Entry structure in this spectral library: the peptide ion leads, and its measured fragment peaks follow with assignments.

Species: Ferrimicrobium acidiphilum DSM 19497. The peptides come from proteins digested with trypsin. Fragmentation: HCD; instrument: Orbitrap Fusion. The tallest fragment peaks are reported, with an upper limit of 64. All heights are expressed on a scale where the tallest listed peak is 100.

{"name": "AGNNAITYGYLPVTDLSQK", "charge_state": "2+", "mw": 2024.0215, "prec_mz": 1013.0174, "mz": [229.155,312.130,340.126,357.152,362.205,366.142,368.191,383.167,384.150,394.137,400.194,411.162,412.152,413.203,425.211,428.190,429.179,453.208,475.290,479.228,496.253,497.244,507.220,511.223,512.219,514.267,524.249,525.238,526.289,529.651,541.272,542.261,569.614,580.281,590.319,591.307,613.321,625.296,642.323,657.260,674.287,691.365,741.387,742.363,743.344,771.329,787.381,788.364,789.354,862.403,869.468,870.464,887.484,902.515,1000.568,1008.435,1126.593,1163.629,1220.651,1383.715,1484.763,1485.763,1597.840,1669.903], "intensity": [6,4,11,6,9,6,3,10,7,15,4,14,5,5,4,23,8,4,10,9,16,8,16,4,4,5,13,5,6,3,11,6,4,4,8,3,4,8,5,4,8,21,4,4,5,4,4,8,5,4,4,6,100,4,31,6,4,16,79,49,90,91,27,9], "ion": ["","","b4-NH3","b4","y3","","","","","","a5","b5-NH3","","int PVTD","","b5","","","y4","","","","","","","","b6-NH3","","int PVTDL","","b6","","","","y5","","int PVTDLS","b7-NH3","b7","","","y6","","","","","b8-H2O","b8-NH3","","b9","y8-H2O","y8-NH3","y8","","y9","b10-NH3","","y10","y11","y12","y13","y13 M+1","y14",""]}
Certainty: firm

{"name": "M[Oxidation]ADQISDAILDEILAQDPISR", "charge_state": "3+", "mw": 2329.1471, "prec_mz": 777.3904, "mz": [173.380,173.398,187.227,199.541,215.810,229.118,245.077,333.138,358.162,366.043,424.680,472.289,481.221,506.795,537.762,575.250,587.315,595.273,659.794,660.299,715.377,716.369,716.834,773.382,786.413,817.532,830.339,848.349,857.439,882.471,899.496,944.476,961.430,1004.524,1012.595,1074.516,1141.636,1189.554,1190.575,1214.594,1256.648,1318.589,1320.566,1369.704,1431.659,1610.325,1703.310], "intensity": [6,57,4,4,5,5,13,5,20,4,7,60,17,5,15,12,29,8,10,10,53,30,10,5,100,5,8,29,6,6,72,5,36,7,10,22,10,12,6,6,10,41,7,6,7,5,6], "ion": ["","","","","","int LD","int DE","","int LDE","","","y4","","y9^2+","","b5","y5","","","","y6","","","","y7","","b8-H2O","b8","","y8-NH3","y8","","b9","","y9","b10","y10","b11","","","y11","b12","","","b13","",""]}
Certainty: firm